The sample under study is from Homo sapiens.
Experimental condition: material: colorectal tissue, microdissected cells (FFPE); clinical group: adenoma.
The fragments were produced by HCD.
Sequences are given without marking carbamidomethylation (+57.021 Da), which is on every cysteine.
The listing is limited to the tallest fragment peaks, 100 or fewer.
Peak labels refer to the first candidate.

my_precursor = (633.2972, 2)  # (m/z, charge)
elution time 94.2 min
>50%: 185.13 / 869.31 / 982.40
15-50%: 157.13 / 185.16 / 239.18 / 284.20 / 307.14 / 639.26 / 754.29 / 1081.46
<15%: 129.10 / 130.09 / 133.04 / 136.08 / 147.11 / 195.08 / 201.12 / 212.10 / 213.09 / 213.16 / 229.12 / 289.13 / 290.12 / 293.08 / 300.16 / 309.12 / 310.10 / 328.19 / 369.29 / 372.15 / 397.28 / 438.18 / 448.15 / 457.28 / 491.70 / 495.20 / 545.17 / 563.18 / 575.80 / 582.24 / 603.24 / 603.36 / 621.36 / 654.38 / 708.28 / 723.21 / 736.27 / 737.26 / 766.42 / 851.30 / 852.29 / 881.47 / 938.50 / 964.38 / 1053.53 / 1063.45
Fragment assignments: 129.10: y1-H2O, 130.09: y1-NH3, 133.04: imm C(cam), 147.11: y1, 157.13: a2, 185.13: b2, 185.16: int. LV-CO, 201.12: int. ID-CO, 213.16: int. LV, 229.12: int. ID, 284.20: b3, 289.13: y2-H2O, 290.12: y2-NH3, 307.14: y2, 328.19: int. VID, 369.29: a4, 397.28: b4, 438.18: y3, 491.70: y9^2, 495.20: y4, 582.24: y5, 639.26: y6, 736.27: y7-H2O, 737.26: y7-NH3, 754.29: y7, 851.30: y8-H2O, 852.29: y8-NH3, 869.31: y8, 964.38: y9-H2O, 982.40: y9, 1063.45: y10-H2O, 1081.46: y10
Potential peptides:
* ALVIDN[Deamidated]GSGMCK - 99%
Molecular formula: C51H88N14O19S2
Theoretical neutral mass: 1264.5792 Da
Intensity explained: 90%
Cleavages seen: 10 of 11
Source protein: Actin, cytoplasmic 2 (ACTG1, P63261)
Organism: Homo sapiens
Order not fixed by the main ion series: A1-L2